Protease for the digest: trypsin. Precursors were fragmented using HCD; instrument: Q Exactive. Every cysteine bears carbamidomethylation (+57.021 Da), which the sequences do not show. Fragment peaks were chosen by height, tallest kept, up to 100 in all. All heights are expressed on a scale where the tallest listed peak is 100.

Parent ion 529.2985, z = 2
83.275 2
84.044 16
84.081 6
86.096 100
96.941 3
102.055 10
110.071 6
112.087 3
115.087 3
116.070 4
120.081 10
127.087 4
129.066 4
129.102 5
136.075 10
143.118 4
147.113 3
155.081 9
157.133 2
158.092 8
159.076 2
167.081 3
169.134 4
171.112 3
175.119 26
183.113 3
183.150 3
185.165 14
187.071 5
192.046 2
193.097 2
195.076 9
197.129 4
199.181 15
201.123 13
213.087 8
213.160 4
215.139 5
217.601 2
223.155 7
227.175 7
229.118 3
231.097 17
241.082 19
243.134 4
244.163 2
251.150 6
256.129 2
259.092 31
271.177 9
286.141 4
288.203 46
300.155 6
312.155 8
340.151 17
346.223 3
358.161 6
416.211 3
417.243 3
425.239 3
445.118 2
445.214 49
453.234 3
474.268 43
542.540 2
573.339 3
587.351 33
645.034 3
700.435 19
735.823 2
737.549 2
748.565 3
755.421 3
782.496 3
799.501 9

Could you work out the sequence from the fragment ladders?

The neutral mass of the precursor (m/z 529.2985, 2+) is 1056.582 Da.

With water plus a proton (19.018) as the starting point, the y ladder from the C-terminus reads:
y1 175.119: +156.101 = R
y2 288.203: +113.084 = L/I
y3 417.243: +129.040 = E
y4 474.268: +57.025 = G
y5 587.351: +113.083 = L/I
y6 700.435: +113.084 = L/I
y7 799.501: +99.066 = V
The last y ion falls 258.09 short of MH+, which corresponds to a mass that would fit E + E

From a start of one proton (1.007), the b ions read from the N-terminal end:
b2 259.092: +258.085 = a mass that would fit E + E
b3 358.161: +99.069 = V

From these steps alone: {258.085}VLLGELR. L = Leu or Ile.

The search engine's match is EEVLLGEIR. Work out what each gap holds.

Gap 258.085 -> EE (258.085)
Its calculated mass is 1056.582 Da, and the precursor gives 1056.582.

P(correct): 99%
Labelled peaks: 84.044 (immonium E-H2O) | 86.096 (immonium L/I) | 102.055 (a1) | 112.087 (immonium R-NH3) | 143.118 (int. LG-CO) | 158.092 (y1-NH3) | 159.076 (int. GE-CO) | 171.112 (int. LG) | 175.119 (y1) | 185.165 (int. VL-CO) | 187.071 (int. GE) | 199.181 (int. LL-CO) | 201.123 (int. EV-CO) | 213.160 (int. VL) | 215.139 (int. EI-CO) | 227.175 (int. LL) | 229.118 (int. EV) | 231.097 (a2) | 241.082 (b2-H2O) | 243.134 (int. EI) | 259.092 (b2) | 271.177 (y2-NH3) | 288.203 (y2) | 300.155 (int. LGE) | 340.151 (b3-H2O) | 358.161 (b3) | 417.243 (y3) | 453.234 (b4-H2O) | 474.268 (y4) | 587.351 (y5) | 700.435 (y6) | 799.501 (y7)